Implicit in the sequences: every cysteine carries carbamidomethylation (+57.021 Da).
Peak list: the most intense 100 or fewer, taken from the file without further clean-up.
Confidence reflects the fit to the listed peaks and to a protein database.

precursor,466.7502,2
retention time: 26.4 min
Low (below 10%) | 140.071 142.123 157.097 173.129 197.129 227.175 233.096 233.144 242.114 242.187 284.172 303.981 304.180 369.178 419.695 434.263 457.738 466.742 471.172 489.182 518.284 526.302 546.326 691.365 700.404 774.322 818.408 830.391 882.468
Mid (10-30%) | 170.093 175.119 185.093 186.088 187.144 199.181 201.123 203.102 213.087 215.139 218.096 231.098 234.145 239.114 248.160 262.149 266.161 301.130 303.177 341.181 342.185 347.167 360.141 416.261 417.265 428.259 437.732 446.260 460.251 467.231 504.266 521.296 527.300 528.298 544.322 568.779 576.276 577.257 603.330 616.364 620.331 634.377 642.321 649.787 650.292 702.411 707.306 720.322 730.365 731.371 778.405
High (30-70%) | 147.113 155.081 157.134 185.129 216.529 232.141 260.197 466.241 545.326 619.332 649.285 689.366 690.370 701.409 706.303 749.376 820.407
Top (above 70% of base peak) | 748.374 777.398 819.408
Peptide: LAETEEIK, probability 99%
Modifications: none; Precursor error: -0.4 ppm; Bonds covered: 6 of 7; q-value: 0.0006; Precursor neutral mass: 931.486 Da; Order not fixed by the main ion series: none
Annotation:
147.113	y1
260.197	y2
518.284	y4
619.332	y5
748.374	y6
819.408	y7
185.129	b2
242.187	y2-H2O
730.365	y6-H2O
157.134	a2
360.141	int(ETE)
489.182	int(ETEE)
620.331	y5+i
731.371	y6-H2O+i
749.376	y6+i
820.407	y7+i
Likely co-fragmented peptide: GPSSVEDIK, charge 2, m/z 466.24; its peaks: b2 155.081, b3 242.114, y4 504.266, y6 690.370, y7 777.398

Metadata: The sample originates from Bos taurus. Holstein bull calves were fed a high or moderate plane of nutrition for the first 12 weeks of life. Testes parenchyma proteomes were compared to see how early life nutrition affects testicular development. Conditions of this sample: material: testes parenchyma. For digestion, trypsin was used. MS2 spectra: HCD, acquired on Q Exactive.